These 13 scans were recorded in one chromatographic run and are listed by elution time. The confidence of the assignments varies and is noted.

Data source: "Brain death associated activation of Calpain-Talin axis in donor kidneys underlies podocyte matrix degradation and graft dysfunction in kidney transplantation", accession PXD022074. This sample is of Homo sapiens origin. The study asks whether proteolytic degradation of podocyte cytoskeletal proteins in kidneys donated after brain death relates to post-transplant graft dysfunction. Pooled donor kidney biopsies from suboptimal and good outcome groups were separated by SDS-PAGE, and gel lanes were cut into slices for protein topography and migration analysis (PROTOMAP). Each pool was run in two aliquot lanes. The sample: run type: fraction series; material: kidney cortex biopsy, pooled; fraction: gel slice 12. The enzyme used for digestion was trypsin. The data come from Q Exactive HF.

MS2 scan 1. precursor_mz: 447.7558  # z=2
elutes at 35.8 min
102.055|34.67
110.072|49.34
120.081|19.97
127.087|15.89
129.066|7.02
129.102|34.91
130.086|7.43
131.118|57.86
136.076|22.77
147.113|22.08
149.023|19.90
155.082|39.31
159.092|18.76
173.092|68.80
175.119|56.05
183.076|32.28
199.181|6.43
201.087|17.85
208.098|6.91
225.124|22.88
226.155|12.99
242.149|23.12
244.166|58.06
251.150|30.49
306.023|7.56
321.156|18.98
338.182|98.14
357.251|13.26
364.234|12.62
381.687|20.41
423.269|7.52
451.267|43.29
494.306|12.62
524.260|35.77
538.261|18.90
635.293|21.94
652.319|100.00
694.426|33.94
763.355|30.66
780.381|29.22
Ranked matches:
1. (ac)-SASLHLPK, probability 80%
2. none of these, probability 20%
Fragment matches:
102.06,a1
110.07,immonium H
129.10,y1-18
130.09,y1-17
147.11,y1
173.09,a2
183.08,b2-18
201.09,b2
226.16,y2-18
244.17,y2
338.18,internal-SLH
357.25,y3
364.23,internal-LHL
451.27,internal-SLHL
494.31,y4
538.26,b5
694.43,y6

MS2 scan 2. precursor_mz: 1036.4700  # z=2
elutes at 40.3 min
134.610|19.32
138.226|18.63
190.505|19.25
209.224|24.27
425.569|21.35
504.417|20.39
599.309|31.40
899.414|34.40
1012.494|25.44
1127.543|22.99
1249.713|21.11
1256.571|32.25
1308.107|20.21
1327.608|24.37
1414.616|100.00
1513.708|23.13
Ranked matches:
1. AATGEEVSAEDLGGADLHC(cam)R(me), probability 25%
2. AATGEEVSAEDLGGAD(me)LHC(cam)R, probability 10%
3. none of these, probability 65%
These differ only in where the modification sits.
Fragment matches under the best match:
599.31,y4
899.41,y8
1012.49,y9
1256.57,y11
1327.61,y12
1513.71,y14

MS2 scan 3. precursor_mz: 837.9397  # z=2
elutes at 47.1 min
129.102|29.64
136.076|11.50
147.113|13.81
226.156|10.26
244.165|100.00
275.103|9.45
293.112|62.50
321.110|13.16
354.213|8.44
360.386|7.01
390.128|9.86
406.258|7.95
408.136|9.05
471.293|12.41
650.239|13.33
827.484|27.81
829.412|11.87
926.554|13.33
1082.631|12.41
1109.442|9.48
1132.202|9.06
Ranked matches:
1. (ac)-DYSGQGVVKLDVQPK, probability 90%
Monoisotopic mass: 1673.8625 Da
Residues the ladder does not order: D1-Y2, G4-G6, K9-D11, V12-Q13
Fragment matches:
129.10,y1-18
136.08,immonium Y
147.11,y1
226.16,y2-18
244.17,y2
293.11,a2
321.11,b2
354.21,y3-18
390.13,b3-18
408.14,b3
471.29,y4
650.24,b6
827.48,y7
829.41,prec-17(2+)
926.55,y8

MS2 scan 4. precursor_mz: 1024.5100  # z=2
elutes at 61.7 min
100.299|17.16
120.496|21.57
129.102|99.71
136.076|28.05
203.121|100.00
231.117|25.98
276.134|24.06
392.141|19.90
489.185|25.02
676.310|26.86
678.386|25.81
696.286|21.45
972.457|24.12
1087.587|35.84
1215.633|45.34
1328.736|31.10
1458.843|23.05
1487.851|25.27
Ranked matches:
1. MVTEEEIQFYVQQFKK via the M+1 peak, probability 90%
Monoisotopic mass: 2046.0132 Da
Residues the ladder does not order: M1-V2, T3-E6, F9-V11, Q12-K16
Fragment matches:
129.10,y1-18
136.08,immonium Y
203.12,a2
231.12,b2
276.13,internal-QF
678.39,y5
1087.59,y8
1215.63,y9
1328.74,y10

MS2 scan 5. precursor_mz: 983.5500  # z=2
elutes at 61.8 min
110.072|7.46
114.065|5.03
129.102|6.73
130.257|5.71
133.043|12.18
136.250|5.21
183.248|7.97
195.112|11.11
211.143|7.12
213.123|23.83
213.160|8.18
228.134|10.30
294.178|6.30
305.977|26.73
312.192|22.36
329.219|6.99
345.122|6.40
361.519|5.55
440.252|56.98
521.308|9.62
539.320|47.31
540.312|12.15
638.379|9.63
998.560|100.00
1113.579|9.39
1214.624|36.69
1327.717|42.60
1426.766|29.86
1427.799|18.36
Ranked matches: none found

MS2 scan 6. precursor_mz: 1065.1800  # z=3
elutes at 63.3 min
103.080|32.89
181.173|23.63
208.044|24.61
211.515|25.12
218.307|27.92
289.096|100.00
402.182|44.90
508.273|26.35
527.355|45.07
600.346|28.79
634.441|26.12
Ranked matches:
1. C(cam)QLALQNVC(cam)DDVDNDDVSLKSFEPAVLK via the M+1 peak, probability 45%
2. C(cam)QLALQN(deam)VC(cam)DDVDNDDVSLKSFEPAVLK, probability 5%
3. C(cam)QLALQNVC(cam)DDVDN(deam)DDVSLKSFEPAVLK, probability 5%
4. none of these, probability 45%
A deamidated peptide is hard to tell from a heavier isotope of the unmodified one.
Fragment matches under the best match:
289.10,b2
402.18,b3
527.36,y5

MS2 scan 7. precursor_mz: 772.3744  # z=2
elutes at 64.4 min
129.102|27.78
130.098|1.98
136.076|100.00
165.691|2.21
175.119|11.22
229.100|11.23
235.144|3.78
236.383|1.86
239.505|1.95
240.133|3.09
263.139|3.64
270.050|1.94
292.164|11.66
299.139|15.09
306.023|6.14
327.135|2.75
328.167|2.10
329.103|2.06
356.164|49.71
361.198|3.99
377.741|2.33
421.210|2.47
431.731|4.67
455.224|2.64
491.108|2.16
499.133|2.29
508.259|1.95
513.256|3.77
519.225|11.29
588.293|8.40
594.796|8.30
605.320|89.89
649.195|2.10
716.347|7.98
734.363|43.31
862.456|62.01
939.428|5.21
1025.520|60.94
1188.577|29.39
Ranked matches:
1. C(pyrocam)IVYYKEPFWR, probability 70%
2. none of these, probability 30%
Fragment matches:
136.08,immonium Y
175.12,y1
229.10,a2
235.14,internal-VY-28
263.14,internal-VY
292.16,internal-YK
299.14,internal-YY-28
327.14,internal-YY
328.17,a3
356.16,b3
361.20,y2
421.21,internal-YKE
431.73,y6(2+)
519.23,b4
588.29,y4-17
594.80,y8(2+)
605.32,y4
716.35,y5-18
734.36,y5
862.46,y6
939.43,b7
1025.52,y7
1188.58,y8

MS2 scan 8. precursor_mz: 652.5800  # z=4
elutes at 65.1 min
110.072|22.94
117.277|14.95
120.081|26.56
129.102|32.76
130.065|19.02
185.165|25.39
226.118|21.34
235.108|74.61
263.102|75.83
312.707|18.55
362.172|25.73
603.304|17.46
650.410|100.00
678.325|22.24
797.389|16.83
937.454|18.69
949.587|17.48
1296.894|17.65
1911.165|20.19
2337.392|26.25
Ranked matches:
1. DFVLVPQMSQHMEDWIPHLKR via the M+1 peak, probability 80%
2. DFVLVPQ(deam)MSQHMEDWIPHLKR, probability 5%
3. DFVLVPQMSQ(deam)HMEDWIPHLKR, probability 5%
A deamidated peptide is hard to tell from a heavier isotope of the unmodified one.
Fragment matches under the best match:
110.07,immonium H
120.08,immonium F
226.12,internal-PQ
235.11,a2
263.10,b2
362.17,b3
603.30,y14(3+)
650.41,y5
678.33,y16(3+)
949.59,y7

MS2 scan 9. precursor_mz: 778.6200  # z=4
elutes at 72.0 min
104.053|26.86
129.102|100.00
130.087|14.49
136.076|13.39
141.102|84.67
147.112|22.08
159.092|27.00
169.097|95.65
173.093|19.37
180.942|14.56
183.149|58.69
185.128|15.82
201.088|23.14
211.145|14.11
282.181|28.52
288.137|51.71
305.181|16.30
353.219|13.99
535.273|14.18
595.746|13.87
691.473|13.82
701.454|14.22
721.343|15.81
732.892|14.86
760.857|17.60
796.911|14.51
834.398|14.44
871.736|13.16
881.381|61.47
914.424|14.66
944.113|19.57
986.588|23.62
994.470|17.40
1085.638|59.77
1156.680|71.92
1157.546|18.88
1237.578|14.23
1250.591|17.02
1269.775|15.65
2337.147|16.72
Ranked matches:
1. APLAEEWDN(deam)MTMKELLDKLC(cam)WTESAK via the M+1 peak, probability 85%
2. none of these, probability 15%
Monoisotopic mass: 3109.4446 Da
Residues the ladder does not order: A1-P2, D8-K13, E14-L16, D17-K18, T22-E23, S24-A25
Fragment matches:
104.05,immonium M
129.10,y1-18
130.09,y1-17
141.10,a2
147.11,y1
159.09,immonium W
169.10,b2
173.09,internal-AE-28
183.15,internal-PL-28
185.13,internal-LA
201.09,internal-AE
211.15,internal-PL
282.18,b3
305.18,y3
353.22,b4
535.27,y5
721.34,y6
796.91,y13(2+)
881.38,y7
994.47,y8
1157.55,y19(2+)
1237.58,y10
1250.59,y20(2+)

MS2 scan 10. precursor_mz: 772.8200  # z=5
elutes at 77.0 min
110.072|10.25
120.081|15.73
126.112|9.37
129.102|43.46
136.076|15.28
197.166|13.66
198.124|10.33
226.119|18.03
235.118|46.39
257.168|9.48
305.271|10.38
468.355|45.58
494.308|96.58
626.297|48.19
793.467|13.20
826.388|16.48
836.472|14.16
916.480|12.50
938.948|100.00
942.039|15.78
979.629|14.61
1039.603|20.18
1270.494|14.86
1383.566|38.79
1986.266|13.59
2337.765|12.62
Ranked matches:
1. KILIPALMVTAEKDFVLVPQMSQHMEDWIPHLK via the M+2 peak, probability 60%
2. none of these, probability 40%
Fragment matches:
110.07,immonium H
120.08,immonium F
129.10,y1-18
198.12,internal-PQ-28
226.12,internal-PQ
235.12,internal-PH
468.36,b4
494.31,y4
626.30,y15(3+)
793.47,y6
826.39,y13(2+)
938.95,y15(2+)
942.04,b17(2+)
979.63,b9

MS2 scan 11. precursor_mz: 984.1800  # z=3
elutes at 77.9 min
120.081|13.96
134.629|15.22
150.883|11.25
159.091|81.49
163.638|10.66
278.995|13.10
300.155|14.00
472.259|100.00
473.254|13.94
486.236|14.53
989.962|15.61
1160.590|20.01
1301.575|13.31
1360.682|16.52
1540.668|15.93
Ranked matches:
1. ADIWSFGITAIELATGAAPYHKYPPMK via the M+2 peak, probability 60%
2. none of these, probability 40%
Fragment matches:
120.08,immonium F
159.09,immonium W
300.16,b3
472.26,y4
486.24,b4
1160.59,y9

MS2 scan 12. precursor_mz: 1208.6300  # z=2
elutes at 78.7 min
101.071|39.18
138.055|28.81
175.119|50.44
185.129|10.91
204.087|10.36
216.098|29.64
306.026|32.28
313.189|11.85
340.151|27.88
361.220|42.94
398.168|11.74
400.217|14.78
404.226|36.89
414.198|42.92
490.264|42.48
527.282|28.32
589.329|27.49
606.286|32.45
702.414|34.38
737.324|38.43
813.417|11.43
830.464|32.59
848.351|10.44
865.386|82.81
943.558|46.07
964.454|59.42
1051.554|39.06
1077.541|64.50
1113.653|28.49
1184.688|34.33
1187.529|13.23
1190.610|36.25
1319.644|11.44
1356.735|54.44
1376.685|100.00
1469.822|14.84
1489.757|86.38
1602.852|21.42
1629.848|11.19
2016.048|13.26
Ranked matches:
1. ALQSPTSQILGEILVQMSDTQR via the M+1 peak, probability 99%
Monoisotopic mass: 2414.2475 Da
Residues the ladder does not order: A1-L2, P5-Q8, G11-E12, S18-D19, T20-Q21
Fragment matches:
101.07,immonium Q
175.12,y1
185.13,b2
216.10,internal-QS
313.19,b3
400.22,b4
404.23,y3
414.20,internal-QSPT
527.28,internal-PTSQI
606.29,y5
737.32,y6
813.42,b8
848.35,y7-17
865.39,y7
964.45,y8
1077.54,y9
1190.61,y10
1376.69,y12
1489.76,y13
1602.85,y14
2016.05,y18

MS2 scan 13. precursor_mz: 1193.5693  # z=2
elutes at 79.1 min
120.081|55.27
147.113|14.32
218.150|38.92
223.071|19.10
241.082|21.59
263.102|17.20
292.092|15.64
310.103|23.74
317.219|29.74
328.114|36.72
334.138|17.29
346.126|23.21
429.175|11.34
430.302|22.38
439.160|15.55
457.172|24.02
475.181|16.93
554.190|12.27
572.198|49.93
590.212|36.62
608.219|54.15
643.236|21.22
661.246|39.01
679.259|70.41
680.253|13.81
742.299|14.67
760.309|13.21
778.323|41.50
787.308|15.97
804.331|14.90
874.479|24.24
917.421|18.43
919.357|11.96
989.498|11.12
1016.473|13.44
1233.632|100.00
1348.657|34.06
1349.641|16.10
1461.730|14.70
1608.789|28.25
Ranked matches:
1. (ac)-ESSFDAVFLDPFDNC(cam)GLIVAK, probability 90%
Monoisotopic mass: 2385.1199 Da
Residues the ladder does not order: E1-S3, F4-D5, P11-F12, N14-L17
Fragment matches:
120.08,immonium F
147.11,y1
218.15,y2
241.08,b2-18
263.10,internal-FD
317.22,y3
328.11,b3-18
334.14,internal-FDA
346.13,b3
430.30,y4
475.18,b4-18
590.21,b5-18
608.22,b5
661.25,b6-18
679.26,b6
760.31,b7-18
778.32,b7
874.48,y8
989.50,y9
1233.63,y11
1348.66,y12
1461.73,y13
1608.79,y14